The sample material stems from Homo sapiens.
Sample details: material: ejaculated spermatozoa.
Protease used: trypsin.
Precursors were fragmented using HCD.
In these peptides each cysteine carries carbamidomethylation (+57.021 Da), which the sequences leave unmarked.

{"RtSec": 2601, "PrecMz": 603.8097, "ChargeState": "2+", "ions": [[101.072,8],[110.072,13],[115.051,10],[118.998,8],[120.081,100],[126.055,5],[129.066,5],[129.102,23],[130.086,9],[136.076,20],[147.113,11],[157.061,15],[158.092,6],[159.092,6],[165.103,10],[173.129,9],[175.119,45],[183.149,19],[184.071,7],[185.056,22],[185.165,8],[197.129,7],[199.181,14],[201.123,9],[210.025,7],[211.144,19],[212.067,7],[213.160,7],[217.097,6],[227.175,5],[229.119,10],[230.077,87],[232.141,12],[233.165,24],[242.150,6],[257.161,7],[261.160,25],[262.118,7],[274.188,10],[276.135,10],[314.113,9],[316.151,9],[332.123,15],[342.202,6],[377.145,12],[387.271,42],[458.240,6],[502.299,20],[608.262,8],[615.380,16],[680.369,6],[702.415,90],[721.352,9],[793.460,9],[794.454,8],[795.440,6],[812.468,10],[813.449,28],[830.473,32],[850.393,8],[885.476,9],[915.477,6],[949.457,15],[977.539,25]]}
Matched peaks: y1 +R 175.119; y2 +V 274.188; y3 +L 387.271; y4 +D 502.299; y5 +L 615.380; y6 +S 702.415; y7 +Q 830.473; y8 +F 977.539; b2 +N[Deamidated]N 230.077; b3 +F 377.145; y1-NH3 158.092; y2-NH3 257.161; y7-H2O 812.468; y7-NH3 813.449; b2-H2O 212.067; int. SL-CO 173.129; int. LV-CO 185.165; int. SL 201.123; int. LV 213.160; int. LD 229.119; int. NF 262.118; int. FQ 276.135; int. SLD 316.151; int. LDL 342.202; Q immonium 101.072; F immonium 120.081
Ranked matches:
- N[Deamidated]NFQSLDLVR | 0.50
- NN[Deamidated]FQSLDLVR | 0.50
Same sequence; the site is what is uncertain.
Source protein: Tetratricopeptide repeat protein 29 (TTC29, Q8NA56)
Precursor neutral mass: 1205.605 Da